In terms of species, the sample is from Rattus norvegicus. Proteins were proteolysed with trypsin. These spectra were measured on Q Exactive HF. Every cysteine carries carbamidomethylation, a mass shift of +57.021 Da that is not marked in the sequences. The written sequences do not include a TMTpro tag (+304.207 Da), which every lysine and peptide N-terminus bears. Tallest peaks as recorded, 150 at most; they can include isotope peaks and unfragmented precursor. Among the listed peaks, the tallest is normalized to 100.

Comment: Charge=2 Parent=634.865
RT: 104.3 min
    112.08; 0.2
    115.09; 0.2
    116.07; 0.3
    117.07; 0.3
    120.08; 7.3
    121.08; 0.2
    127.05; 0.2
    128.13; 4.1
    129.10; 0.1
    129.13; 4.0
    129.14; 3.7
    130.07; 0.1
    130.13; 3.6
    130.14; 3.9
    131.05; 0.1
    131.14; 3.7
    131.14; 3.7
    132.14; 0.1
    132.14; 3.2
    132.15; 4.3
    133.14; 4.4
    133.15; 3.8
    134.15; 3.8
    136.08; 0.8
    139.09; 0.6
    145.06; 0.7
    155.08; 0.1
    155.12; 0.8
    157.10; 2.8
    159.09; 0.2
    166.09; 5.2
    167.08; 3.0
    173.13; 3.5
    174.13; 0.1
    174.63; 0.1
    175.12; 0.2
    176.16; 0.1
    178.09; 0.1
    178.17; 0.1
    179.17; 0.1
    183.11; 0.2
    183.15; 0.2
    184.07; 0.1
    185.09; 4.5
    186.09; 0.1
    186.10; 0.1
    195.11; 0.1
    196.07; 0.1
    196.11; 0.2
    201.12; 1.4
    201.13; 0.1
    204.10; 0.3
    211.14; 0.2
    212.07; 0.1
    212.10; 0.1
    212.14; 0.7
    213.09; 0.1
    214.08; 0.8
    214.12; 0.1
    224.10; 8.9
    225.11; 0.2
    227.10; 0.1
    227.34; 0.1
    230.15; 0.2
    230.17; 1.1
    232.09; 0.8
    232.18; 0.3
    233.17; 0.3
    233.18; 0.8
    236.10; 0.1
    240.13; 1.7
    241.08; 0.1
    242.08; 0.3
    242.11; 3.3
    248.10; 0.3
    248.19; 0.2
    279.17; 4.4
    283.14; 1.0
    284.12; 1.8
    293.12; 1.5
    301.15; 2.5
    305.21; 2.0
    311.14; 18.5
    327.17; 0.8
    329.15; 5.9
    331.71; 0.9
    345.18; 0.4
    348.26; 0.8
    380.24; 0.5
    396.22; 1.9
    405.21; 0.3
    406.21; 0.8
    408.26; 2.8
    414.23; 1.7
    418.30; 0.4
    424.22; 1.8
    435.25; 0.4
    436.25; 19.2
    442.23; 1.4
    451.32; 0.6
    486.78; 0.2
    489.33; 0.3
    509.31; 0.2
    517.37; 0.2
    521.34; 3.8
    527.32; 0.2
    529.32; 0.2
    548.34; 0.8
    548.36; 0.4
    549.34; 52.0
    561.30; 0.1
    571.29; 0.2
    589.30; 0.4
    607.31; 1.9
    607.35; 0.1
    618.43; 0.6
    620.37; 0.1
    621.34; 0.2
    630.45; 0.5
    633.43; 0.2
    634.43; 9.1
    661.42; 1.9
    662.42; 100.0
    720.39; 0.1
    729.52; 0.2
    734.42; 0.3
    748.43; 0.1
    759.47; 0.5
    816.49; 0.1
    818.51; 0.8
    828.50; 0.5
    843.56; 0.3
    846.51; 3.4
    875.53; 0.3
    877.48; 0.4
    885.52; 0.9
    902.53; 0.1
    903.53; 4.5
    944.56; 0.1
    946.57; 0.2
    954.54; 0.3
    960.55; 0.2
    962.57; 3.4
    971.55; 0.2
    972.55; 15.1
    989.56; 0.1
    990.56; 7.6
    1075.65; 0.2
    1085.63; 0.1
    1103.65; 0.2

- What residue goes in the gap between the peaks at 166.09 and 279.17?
  gap=113.08; residue=leucine or isoleucine (L/I); residue mass=113.08

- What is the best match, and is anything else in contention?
    MLLPSGSLF	99%

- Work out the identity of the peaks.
  117.07 int SG-CO; 120.08 imm(F); 121.08 imm(F) isotope; 127.05 int SG-H2O; 128.13 reporter ion; 129.13 reporter ion; 129.14 reporter ion; 130.13 reporter ion; 130.14 reporter ion; 131.14 reporter ion; 131.14 reporter ion; 132.14 reporter ion; 132.14 reporter ion; 132.15 reporter ion; 133.14 reporter ion; 133.15 reporter ion; 134.15 reporter ion; 145.06 int SG; 157.10 int PS-CO; 166.09 y1; 167.08 int PS-H2O; 173.13 int SL-CO; 174.13 int SL-CO isotope; 183.11 int SL-H2O; 183.15 int LP-CO; 185.09 int PS; 186.10 int PS isotope; 201.12 int SL; 211.14 int LP; 214.08 int SGS-H2O; 224.10 int PSG-H2O; 225.11 int PSG-H2O isotope; 232.09 int SGS; 242.11 int PSG; 279.17 y2; 305.21 whole tag; 329.15 int PSGS; 345.18 int SGSL; 405.21 y4-H2O; 408.26 a1; 436.25 b1; 442.23 int PSGSL; 521.34 a2; 549.34 b2; 589.30 y6-H2O; 607.31 y6; 662.42 b3; 720.39 y7; 759.47 b4; 818.51 a5; 828.50 b5-H2O; 846.51 b5; 875.53 a6; 885.52 b6-H2O; 903.53 b6; 962.57 a7; 972.55 b7-H2O; 990.56 b7; 1075.65 a8; 1085.63 b8-H2O; 1103.65 b8